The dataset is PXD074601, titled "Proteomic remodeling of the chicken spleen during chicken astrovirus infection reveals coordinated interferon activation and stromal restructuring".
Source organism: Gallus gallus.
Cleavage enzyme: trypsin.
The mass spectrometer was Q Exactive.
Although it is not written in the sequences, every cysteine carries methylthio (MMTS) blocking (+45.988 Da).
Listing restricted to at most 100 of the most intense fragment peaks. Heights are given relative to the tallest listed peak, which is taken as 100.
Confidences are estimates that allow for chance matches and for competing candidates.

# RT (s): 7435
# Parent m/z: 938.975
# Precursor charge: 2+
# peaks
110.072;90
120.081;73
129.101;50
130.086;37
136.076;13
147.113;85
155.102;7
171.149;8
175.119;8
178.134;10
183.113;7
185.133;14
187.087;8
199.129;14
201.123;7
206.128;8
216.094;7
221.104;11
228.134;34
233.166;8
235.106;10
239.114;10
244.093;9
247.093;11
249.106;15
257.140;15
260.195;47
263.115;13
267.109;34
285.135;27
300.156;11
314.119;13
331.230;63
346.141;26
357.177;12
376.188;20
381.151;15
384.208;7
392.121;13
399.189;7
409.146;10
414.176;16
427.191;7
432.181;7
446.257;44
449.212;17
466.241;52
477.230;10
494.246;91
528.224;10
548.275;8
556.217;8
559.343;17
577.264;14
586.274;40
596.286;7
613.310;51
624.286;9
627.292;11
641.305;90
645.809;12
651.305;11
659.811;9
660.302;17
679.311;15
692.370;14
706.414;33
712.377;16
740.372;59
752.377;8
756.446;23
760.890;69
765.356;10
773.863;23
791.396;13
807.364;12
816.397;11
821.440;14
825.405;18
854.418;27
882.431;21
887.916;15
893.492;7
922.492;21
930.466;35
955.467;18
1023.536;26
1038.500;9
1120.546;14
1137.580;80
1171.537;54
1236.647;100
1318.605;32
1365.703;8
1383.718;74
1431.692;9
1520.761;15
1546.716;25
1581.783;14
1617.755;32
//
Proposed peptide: LNEHFVNTTDFLDAIK, 0.99
Calculated mass: 1875.9367 Da; Share of listed intensity explained: 73%; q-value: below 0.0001
Matched peaks: y1 = 147.113, y2 = 260.195, y3 = 331.230, y4 = 446.257, y5 = 559.343, y6 = 706.414, y7 = 821.440, y8 = 922.492, y9 = 1023.536, y10 = 1137.580, y11 = 1236.647, y12 = 1383.718, y13 = 1520.761, y13++ = 760.890, y14++ = 825.405, y15++ = 882.431, b2 = 228.134, b3 = 357.177, b5 = 641.305, b6 = 740.372, b7 = 854.418, b8 = 955.467, b10 = 1171.537, b10++ = 586.274, b11 = 1318.605, b11++ = 659.811, b12 = 1431.692, b13 = 1546.716, b13++ = 773.863, b14 = 1617.755, y1-H2O = 129.101, y1-NH3 = 130.086, y10-NH3 = 1120.546, y12-H2O = 1365.703, y13-NH3++ = 752.377, b9-H2O = 1038.500, b10-H2O++ = 577.264, b13-NH3++ = 765.356, a5 = 613.310, a6 = 712.377, prec-NH3++ = 930.466, internal EH-CO = 239.114, internal NE = 244.093, internal HF-CO = 257.140, internal EH = 267.109, internal HF = 285.135, internal LDA = 300.156, internal DFL = 376.188, internal NEH = 381.151, internal EHF = 414.176, internal NEHF = 528.224, immonium H = 110.072, immonium F = 120.081